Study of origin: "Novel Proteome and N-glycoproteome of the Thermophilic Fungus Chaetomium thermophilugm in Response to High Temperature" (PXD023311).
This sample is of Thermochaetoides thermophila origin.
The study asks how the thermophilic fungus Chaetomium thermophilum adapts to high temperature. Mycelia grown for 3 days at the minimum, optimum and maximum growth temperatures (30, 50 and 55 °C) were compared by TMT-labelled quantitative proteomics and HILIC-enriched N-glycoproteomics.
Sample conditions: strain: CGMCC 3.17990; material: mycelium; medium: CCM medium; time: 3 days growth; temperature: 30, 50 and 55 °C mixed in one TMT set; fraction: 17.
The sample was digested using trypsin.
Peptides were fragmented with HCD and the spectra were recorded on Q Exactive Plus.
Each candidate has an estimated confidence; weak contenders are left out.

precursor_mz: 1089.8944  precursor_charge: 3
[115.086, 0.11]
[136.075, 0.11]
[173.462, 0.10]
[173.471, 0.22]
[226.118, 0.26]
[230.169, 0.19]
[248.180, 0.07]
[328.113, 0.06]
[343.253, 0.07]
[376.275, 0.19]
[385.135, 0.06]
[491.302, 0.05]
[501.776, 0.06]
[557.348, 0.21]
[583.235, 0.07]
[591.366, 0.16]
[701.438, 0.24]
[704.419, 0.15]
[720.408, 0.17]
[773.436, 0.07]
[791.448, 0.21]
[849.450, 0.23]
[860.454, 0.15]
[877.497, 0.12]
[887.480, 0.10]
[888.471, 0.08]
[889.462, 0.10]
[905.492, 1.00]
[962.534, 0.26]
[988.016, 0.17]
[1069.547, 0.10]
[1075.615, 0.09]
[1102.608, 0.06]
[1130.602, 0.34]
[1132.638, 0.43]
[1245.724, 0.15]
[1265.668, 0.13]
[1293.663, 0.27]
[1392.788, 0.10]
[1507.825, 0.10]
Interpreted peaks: {"376.275": "y1 +K(tmt)", "591.366": "y3 +SQ", "720.408": "y4 +E", "849.450": "y5 +E", "962.534": "y6 +L", "1075.615": "y7 +L", "1132.638": "y8 +G", "1245.724": "y9 +L", "1392.788": "y10 +F", "1507.825": "y11 +D", "860.454": "y13(2+) +PN(deam)", "988.016": "y16(2+) +PTG", "1069.547": "y17(2+) +Y", "343.253": "b1 +(tmt)-I", "557.348": "b3 +VD", "704.419": "b4 +F", "791.448": "b5 +S", "905.492": "b6 +N", "1130.602": "b8 +PQ", "1293.663": "b9 +Y", "773.436": "b5-H2O", "887.480": "b6-H2O", "888.471": "b6-NH3", "877.497": "a6", "1102.608": "a8", "1265.668": "a9", "226.118": "internal PQ", "328.113": "internal PN(deam)D", "385.135": "internal GPN(deam)D", "583.235": "internal PTGPN(deam)D", "136.075": "imm(Y)", "230.169": "whole tag"}
Putative IDs:
1. (tmt)-IVDFSNPQYPTGPN(deam)DFLGLLEESQK(tmt) [0.95]
Molecular formula: C143[13C]8H229N31[15N]2O47; Mass error: -4.3 ppm; Backbone bonds with an ion: 18 of 24; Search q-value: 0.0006; Source protein: Peroxisomal hydratase-dehydrogenase-epimerase (CTHT_0039010, G0S3V4); Position in protein: 275-299; Residues whose order the peaks leave open: V2-D3, P7-Q8, P10-G12, P13-N14, S23-Q24